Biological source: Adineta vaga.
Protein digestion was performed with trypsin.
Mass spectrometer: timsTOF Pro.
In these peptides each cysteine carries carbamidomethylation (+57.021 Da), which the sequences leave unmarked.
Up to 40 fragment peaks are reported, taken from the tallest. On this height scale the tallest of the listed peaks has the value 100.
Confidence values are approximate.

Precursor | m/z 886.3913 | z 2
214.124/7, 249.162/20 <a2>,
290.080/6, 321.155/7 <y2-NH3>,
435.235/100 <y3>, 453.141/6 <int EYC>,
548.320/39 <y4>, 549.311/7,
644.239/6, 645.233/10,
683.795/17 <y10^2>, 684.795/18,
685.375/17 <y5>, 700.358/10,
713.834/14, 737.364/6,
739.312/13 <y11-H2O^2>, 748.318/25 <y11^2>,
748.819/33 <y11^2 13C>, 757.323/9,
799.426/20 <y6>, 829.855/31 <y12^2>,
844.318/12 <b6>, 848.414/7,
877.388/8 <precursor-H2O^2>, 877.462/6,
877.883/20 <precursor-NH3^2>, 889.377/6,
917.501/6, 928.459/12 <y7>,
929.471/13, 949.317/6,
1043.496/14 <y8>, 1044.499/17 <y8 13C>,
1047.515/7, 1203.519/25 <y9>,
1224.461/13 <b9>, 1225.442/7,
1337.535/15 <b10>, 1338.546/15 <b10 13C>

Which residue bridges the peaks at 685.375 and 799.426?
Here the gap is 114.051, a match for asparagine (N) with its residue mass of 114.043.

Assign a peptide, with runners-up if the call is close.
IYEYCDENHLPYR
Probability: 99%